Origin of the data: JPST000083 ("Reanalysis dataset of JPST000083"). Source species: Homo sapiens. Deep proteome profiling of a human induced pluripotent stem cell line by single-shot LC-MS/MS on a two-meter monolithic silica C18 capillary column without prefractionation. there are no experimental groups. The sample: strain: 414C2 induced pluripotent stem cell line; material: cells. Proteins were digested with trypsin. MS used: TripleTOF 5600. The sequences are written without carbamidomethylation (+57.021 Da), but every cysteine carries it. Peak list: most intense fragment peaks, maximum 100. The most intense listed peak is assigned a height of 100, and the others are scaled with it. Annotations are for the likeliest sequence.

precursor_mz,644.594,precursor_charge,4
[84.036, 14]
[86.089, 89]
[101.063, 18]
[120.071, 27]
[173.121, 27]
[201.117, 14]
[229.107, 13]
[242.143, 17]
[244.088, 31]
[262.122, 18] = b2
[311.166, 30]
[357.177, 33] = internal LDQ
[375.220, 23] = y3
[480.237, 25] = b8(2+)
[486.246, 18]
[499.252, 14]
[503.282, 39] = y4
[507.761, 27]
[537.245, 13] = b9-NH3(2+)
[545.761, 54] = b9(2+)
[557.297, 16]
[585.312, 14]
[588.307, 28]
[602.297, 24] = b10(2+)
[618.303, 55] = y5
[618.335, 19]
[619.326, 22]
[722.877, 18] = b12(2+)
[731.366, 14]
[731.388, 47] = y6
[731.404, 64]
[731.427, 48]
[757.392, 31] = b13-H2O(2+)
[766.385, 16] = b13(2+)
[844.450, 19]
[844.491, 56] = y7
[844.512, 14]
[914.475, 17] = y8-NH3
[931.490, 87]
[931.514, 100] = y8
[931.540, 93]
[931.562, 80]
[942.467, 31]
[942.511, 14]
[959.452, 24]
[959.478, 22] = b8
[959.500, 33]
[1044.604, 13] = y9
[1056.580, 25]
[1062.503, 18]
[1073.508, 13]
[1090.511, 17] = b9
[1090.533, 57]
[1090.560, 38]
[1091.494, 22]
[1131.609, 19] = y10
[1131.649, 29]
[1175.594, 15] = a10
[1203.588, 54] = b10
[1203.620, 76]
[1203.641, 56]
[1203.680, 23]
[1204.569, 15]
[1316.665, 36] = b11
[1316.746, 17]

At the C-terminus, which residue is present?
Lysine (K).

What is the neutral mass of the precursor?
Take the m/z, subtract 1.00728, multiply what remains by 4, and you get 2574.347 Da.

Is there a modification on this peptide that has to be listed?
The answer is no.

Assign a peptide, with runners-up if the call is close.
FNVNRVDNMIIQSISLLDQLDK
Reliability: confident

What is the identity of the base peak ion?
Peak m/z 931.514 -> y8: the last 8 residues (SLLDQLDK), charge 1+.

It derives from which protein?
Nucleolar protein 56 (NOP56, O00567), residues 159 to 180.